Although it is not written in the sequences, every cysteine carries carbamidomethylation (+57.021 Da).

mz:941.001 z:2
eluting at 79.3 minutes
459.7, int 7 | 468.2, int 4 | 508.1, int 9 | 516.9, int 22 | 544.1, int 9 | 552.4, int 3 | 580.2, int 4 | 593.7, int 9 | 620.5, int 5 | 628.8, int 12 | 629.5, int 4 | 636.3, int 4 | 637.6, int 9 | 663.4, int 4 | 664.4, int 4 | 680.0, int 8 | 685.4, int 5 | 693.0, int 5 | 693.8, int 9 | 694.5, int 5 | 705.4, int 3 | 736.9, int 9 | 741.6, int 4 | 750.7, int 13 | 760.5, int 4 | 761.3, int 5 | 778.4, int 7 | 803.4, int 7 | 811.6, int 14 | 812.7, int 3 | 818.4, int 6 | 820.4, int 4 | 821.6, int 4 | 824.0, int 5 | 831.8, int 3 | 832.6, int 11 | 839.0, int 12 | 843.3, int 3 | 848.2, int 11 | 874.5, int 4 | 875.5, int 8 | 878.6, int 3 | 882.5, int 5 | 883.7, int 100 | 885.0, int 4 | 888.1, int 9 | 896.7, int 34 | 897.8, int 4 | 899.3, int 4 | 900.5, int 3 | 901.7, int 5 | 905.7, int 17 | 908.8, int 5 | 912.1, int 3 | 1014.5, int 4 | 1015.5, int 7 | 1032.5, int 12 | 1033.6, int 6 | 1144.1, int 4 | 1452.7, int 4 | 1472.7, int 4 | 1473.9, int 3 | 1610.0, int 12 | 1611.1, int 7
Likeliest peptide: DRHAIARPDAVALIYEA (prob. 99%)
Calculated monoisotopic mass: 1879.9904 Da; Explained intensity: 49%
Fragment annotation: 516.9 -> b9++, 637.6 -> b12++, 736.9 -> y14++, 750.7 -> b14++, 760.5 -> y7-H2O, 778.4 -> y7, 803.4 -> b7-NH3, 820.4 -> b7, 883.7 -> y16++, 896.7 -> b16++, 1014.5 -> b9-H2O, 1015.5 -> b9-NH3, 1032.5 -> b9, 1033.6 -> b9 M+1, 1472.7 -> y14, 1473.9 -> y14 M+1, 1610.0 -> y15, 1611.1 -> y15 M+1

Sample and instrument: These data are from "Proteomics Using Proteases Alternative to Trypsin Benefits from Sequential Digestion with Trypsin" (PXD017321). Sample: Schizosaccharomyces pombe OY26. For these measurements the instrument was LTQ Orbitrap Elite and fragmentation was done by CID. Fragment tolerance: 0.5 m/z.